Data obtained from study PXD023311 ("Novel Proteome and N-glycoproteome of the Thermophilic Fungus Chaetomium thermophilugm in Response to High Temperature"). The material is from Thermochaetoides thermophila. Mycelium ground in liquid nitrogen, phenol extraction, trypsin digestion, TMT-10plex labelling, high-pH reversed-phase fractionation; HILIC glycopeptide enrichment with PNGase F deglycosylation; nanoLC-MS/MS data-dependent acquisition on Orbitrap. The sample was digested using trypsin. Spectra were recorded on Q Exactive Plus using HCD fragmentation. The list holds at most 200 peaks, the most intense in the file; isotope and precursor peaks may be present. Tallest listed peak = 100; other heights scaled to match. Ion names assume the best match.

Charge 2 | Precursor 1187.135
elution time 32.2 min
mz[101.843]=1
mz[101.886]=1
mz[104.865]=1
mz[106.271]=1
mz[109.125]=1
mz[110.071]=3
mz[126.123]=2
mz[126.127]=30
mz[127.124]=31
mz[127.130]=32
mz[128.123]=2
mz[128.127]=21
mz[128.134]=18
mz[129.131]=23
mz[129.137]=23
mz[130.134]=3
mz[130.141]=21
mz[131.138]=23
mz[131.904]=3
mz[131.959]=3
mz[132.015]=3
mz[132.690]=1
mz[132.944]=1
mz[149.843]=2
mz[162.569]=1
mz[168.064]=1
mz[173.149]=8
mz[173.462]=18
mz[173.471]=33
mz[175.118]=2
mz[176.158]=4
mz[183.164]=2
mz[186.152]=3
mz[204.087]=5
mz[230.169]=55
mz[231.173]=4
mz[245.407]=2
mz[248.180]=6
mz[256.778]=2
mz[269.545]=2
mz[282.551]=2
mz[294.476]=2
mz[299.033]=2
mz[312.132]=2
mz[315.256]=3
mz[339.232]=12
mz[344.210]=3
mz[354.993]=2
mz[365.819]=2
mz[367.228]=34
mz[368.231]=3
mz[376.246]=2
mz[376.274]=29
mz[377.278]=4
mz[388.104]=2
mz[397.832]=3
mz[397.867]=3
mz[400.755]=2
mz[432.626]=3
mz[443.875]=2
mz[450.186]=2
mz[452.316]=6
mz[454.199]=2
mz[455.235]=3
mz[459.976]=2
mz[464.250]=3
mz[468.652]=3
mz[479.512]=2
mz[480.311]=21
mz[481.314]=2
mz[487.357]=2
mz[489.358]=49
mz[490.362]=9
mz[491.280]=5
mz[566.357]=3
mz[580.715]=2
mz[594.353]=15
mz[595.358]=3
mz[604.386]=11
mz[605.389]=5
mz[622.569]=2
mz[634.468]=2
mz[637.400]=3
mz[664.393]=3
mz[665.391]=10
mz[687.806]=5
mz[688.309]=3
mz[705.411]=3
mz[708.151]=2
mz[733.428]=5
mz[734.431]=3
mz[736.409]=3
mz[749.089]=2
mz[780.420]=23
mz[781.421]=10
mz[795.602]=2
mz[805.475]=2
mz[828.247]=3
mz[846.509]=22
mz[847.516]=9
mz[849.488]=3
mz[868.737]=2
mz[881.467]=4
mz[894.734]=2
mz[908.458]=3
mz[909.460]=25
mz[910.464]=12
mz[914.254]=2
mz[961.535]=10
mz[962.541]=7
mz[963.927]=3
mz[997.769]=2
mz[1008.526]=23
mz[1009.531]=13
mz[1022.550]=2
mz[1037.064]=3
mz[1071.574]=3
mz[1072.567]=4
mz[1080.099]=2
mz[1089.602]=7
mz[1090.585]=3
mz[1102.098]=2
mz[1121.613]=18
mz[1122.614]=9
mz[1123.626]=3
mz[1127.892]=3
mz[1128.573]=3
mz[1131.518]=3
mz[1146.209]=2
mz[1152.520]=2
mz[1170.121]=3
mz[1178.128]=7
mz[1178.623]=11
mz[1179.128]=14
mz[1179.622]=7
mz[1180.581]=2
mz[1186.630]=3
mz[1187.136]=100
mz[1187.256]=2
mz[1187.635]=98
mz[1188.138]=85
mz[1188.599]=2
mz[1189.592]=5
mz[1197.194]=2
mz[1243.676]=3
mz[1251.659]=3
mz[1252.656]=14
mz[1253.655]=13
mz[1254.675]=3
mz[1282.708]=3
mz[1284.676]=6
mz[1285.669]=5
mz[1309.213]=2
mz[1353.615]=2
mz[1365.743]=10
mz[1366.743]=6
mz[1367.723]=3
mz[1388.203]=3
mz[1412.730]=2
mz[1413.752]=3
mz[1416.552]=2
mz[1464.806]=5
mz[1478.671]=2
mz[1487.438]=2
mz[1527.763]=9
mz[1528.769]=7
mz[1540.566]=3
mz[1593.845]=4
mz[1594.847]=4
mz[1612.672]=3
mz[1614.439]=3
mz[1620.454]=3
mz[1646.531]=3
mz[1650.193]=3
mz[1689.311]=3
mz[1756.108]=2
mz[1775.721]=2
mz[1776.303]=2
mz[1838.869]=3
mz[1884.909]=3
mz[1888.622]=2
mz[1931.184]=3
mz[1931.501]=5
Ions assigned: immonium H = 110.071 | reporter ion = 126.123 | reporter ion = 126.127 | reporter ion = 127.124 | reporter ion = 127.130 | reporter ion = 128.123 | reporter ion = 128.127 | reporter ion = 128.134 | reporter ion = 129.131 | reporter ion = 129.137 | reporter ion = 130.134 | reporter ion = 130.141 | reporter ion = 131.138 | whole tag = 230.169 | whole tag M+1 = 231.173 | a1+ = 339.232 | b1+ = 367.228 | b1+ M+1 = 368.231 | y1+ = 376.274 | y1+ M+1 = 377.278 | a2+ = 452.316 | b2+ = 480.311 | b2+ M+1 = 481.314 | y2+ = 489.358 | y2+ M+1 = 490.362 | a3+ = 566.357 | b3+ = 594.353 | b3+ M+1 = 595.358 | y3+ = 604.386 | y3+ M+1 = 605.389 | a4+ = 637.400 | b4+ = 665.391 | y4+ = 733.428 | y4+ M+1 = 734.431 | b5+ = 780.420 | b5+ M+1 = 781.421 | y5+ = 846.509 | y5+ M+1 = 847.516 | a6+ = 881.467 | b6+ = 909.460 | b6+ M+1 = 910.464 | y6+ = 961.535 | y6+ M+1 = 962.541 | b7+ = 1008.526 | b7+ M+1 = 1009.531 | y7-H2O+ = 1071.574 | y7-NH3+ = 1072.567 | y7+ = 1089.602 | b8+ = 1121.613 | b8+ M+1 = 1122.614 | b8+ M+2 = 1123.626 | precursor-H2O++ = 1178.128 | precursor-NH3++ = 1178.623 | precursor-NH3++ M+1 = 1179.128 | precursor-NH3++ M+2 = 1179.622 | precursor++ = 1187.136 | precursor++ M+1 = 1187.635 | precursor++ M+2 = 1188.138 | y8+ = 1252.656 | y8+ M+1 = 1253.655 | b9+ = 1284.676 | b9+ M+1 = 1285.669 | y9+ = 1365.743 | y9+ M+1 = 1366.743 | b10+ = 1412.730 | y10+ = 1464.806 | b11+ = 1527.763 | b11+ M+1 = 1528.769 | y11+ = 1593.845 | y11+ M+1 = 1594.847 | b14+ = 1884.909
Top hit: [TMT6plex]-HINADEVIYQDLEDLK[TMT6plex] (confident)
Theoretical neutral mass: 2372.2629 Da; Bonds covered: 15 of 15; Species: Chaetomium thermophilum; Precursor neutral mass: 2372.255 Da; Residues whose order the peaks leave open: none